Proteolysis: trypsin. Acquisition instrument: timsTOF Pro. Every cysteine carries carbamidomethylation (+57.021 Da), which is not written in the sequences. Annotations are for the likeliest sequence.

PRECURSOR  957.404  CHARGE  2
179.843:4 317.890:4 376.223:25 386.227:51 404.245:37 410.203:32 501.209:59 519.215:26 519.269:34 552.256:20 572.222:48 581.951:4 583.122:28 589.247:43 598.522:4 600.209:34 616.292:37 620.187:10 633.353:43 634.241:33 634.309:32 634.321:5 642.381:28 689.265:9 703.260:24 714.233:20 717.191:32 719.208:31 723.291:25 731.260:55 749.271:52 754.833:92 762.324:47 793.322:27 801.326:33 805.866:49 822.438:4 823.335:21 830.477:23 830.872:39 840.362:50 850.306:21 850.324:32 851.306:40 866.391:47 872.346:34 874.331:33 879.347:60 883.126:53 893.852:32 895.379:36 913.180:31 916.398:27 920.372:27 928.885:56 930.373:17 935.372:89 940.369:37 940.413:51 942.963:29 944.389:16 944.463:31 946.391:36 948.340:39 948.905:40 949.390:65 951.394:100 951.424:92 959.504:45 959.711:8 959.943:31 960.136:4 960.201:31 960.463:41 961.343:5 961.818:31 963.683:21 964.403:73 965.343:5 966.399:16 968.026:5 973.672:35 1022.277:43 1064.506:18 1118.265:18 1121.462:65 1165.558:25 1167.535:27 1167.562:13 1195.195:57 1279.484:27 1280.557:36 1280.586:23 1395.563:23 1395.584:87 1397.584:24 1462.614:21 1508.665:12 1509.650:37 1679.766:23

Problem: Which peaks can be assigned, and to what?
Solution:
mz,ion
404.245,y3
501.209,b5-H2O
519.215,b5
519.269,y4
616.292,y5-NH3
634.241,b6
731.260,b7-H2O
749.271,b7
754.833,y13^2+
840.362,y15-NH3^2+
850.324,b8
920.372,y16-NH3^2+
928.885,y16^2+
948.905,precursor-NH3^2+
951.424,y8
1064.506,y9
1121.462,b11
1165.558,y10
1280.586,y11
1395.563,b13
1395.584,y12
1508.665,y13
1679.766,y15-NH3

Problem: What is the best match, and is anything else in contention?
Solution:
  GCSTLDDTIGTCNDEKK | very high, 99%

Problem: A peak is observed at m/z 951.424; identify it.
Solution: The m/z 951.424 peak is y8, meaning the last 8 residues (GTCNDEKK), charge 1+.

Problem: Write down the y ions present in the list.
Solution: y3, y4, y8, y9, y10, y11, y12, y13 and y16.